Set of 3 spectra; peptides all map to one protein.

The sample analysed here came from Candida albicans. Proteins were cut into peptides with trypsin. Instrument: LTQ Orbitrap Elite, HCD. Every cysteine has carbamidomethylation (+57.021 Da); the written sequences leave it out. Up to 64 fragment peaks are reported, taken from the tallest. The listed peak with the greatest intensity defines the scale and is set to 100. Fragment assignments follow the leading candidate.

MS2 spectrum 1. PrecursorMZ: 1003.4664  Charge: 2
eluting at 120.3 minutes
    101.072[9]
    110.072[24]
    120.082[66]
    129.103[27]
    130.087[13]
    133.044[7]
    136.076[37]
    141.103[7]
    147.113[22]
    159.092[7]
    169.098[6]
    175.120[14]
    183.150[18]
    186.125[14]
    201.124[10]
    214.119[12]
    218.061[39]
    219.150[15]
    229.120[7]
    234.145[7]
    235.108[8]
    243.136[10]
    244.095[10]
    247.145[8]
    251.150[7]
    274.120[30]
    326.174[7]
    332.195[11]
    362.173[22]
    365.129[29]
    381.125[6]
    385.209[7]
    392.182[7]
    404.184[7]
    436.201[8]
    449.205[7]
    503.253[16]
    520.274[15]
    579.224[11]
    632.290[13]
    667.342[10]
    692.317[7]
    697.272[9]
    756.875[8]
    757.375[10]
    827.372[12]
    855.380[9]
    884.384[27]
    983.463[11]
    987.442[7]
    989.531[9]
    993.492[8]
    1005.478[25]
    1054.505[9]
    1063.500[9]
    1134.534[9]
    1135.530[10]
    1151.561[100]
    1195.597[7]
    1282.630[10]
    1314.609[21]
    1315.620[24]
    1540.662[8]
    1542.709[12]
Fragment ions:
- 120.082: imm. F
- 129.103: y(1)-18
- 130.087: y(1)-17
- 133.044: imm. C(cam)
- 136.076: imm. Y
- 141.103: int. PA-28
- 147.113: y(1)
- 169.098: int. PA
- 201.124: y(2)-17
- 218.061: b(2)
- 219.150: int. FV-28
- 229.120: int. DL
- 235.108: int. FS
- 247.145: int. FV
- 332.195: y(3)
- 362.173: int. FVD
- 365.129: b(3)
- 392.182: int. DLY
- 503.253: y(5)-17
- 520.274: y(5)
- 579.224: b(5)
- 632.290: int. PAVGCF
- 667.342: y(6)
- 692.317: b(6)
- 827.372: y(7)
- 855.380: b(7)
- 884.384: y(8)
- 983.463: y(9)
- 1054.505: y(10)
- 1134.534: y(11)-17
- 1135.530: y(11)-17 13C
- 1151.561: y(11)
- 1314.609: y(12)
- 1315.620: y(12) 13C
- 1542.709: y(14)
Proposed sequence: GCFVDLYPAVGCFSTNAK, probability 0.99

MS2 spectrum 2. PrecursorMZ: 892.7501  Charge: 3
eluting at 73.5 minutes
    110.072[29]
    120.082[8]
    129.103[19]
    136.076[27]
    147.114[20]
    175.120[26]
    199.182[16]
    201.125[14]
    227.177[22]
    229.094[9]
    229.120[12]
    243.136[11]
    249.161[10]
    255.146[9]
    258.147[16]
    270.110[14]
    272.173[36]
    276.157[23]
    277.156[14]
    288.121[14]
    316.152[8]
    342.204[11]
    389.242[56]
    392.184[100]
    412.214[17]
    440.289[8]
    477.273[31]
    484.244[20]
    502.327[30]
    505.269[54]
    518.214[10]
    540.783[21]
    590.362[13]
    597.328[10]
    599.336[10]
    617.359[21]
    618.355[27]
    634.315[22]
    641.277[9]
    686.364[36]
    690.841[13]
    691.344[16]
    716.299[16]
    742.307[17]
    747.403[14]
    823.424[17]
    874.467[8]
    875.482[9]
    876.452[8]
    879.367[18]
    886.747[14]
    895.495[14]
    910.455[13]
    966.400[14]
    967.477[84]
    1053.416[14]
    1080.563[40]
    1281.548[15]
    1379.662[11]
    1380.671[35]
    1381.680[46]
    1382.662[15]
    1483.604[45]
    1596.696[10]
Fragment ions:
- 110.072: imm. H
- 136.076: imm. Y
- 175.120: y(1)
- 199.182: int. IL-28
- 201.125: int. SL
- 227.177: int. IL
- 229.094: int. NN
- 229.120: int. LD
- 255.146: y(2)-17
- 258.147: int. LGS
- 272.173: y(2)
- 316.152: int. SLD
- 342.204: int. DIL
- 412.214: y(7)(2+)
- 484.244: y(9)(2+)
- 518.214: b(9)-18(2+)
- 540.783: y(10)(2+)
- 597.328: y(11)(2+)
- 599.336: y(5)
- 641.277: b(11)(2+)
- 686.364: y(6)
- 716.299: b(6)
- 742.307: b(13)(2+)
- 823.424: y(7)
- 879.367: b(7)
- 886.747: p-18(3+)
- 910.455: y(8)
- 966.400: b(8)
- 967.477: y(9)
- 1080.563: y(10)
- 1281.548: b(11)
- 1483.604: b(13)
- 1596.696: b(14)
Proposed sequence: NSDRNEYSSLDSDILGSHSNNVPR, probability 0.99

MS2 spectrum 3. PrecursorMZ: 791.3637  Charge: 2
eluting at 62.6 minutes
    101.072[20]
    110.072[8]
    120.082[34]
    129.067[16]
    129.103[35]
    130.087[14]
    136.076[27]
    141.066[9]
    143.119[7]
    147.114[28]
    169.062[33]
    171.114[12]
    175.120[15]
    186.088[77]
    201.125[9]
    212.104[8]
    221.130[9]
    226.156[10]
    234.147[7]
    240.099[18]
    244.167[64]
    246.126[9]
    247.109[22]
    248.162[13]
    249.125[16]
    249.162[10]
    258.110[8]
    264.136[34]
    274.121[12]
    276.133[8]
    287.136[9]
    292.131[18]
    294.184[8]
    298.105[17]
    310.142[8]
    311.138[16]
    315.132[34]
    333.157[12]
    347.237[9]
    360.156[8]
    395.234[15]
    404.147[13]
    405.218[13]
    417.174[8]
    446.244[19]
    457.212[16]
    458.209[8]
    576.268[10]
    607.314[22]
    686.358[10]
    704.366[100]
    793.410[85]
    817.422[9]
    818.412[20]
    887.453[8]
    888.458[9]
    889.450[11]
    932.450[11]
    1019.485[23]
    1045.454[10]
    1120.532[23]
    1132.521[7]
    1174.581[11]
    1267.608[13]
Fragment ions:
- 101.072: imm. Q
- 120.082: imm. F
- 129.103: y(1)-18
- 130.087: y(1)-17
- 147.114: y(1)
- 169.062: b(2)-17
- 186.088: b(2)
- 212.104: int. NP
- 221.130: int. FT-28
- 240.099: int. QE-18
- 248.162: y(2)
- 249.125: int. FT
- 258.110: int. QE
- 287.136: a(3)
- 298.105: b(3)-17
- 310.142: int. PPD
- 315.132: b(3)
- 360.156: int. PDF
- 395.234: y(3)
- 417.174: int. TSNN
- 457.212: int. PPDF
- 607.314: y(5)
- 686.358: y(6)-18
- 704.366: y(6)
- 818.412: y(7)
- 932.450: y(8)
- 1019.485: y(9)
- 1120.532: y(10)
- 1267.608: y(11)
Proposed sequence: GQEFTSNNPPDFTK, probability 0.99

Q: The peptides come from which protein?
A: B30.2/SPRY domain-containing protein (CAALFM_C703890CA, A0A1D8PRG7).

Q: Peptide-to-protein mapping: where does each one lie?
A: NSDRNEYSSLDSDILGSHSNNVPR (34-57), GQEFTSNNPPDFTK (89-102), GCFVDLYPAVGCFSTNAK (286-303).

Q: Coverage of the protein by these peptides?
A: Of the 676 residues in the protein, the peptides cover 56, or 8%.